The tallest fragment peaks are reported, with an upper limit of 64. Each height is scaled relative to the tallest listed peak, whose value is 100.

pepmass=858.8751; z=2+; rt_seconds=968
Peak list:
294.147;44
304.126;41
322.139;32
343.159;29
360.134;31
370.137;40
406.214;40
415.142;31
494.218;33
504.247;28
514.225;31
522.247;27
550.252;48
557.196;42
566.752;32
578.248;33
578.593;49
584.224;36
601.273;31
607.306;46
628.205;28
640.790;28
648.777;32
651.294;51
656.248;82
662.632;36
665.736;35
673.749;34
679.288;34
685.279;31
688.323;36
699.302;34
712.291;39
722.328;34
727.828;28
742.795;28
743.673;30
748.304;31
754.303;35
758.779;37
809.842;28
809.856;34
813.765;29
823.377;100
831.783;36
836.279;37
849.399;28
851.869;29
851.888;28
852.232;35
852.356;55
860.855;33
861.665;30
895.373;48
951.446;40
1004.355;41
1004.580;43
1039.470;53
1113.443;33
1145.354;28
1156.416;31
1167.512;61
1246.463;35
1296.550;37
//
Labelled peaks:
823.377,y7
1167.512,y10
651.294,a6
550.252,b5
607.306,y5
294.147,y2
304.126,int GYT-H2O
951.446,y8
1296.550,y11
699.302,y12 2+
722.328,y6
679.288,b6
494.218,y4
322.139,int GYT
648.777,y11 2+
748.304,b7-H2O
360.134,int TEE
522.247,a5
Proposed peptide: VGYTEESQTDIEAM(+15.99)K - 99%
Chemical formula: C71H113N17O30S
Error: -11.8 ppm
Share of listed intensity explained: 31%
Precursor neutral mass: 1715.736 Da
Order taken from the database: V1-Y3, E12-A13, M14-K15

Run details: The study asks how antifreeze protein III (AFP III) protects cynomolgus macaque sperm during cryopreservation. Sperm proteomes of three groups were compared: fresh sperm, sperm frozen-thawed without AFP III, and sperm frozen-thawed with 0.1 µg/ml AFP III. Conditions of this sample: organism: Macaca fascicularis; material: sperm. The peptides come from proteins digested with trypsin. The peptides were measured on timsTOF Pro.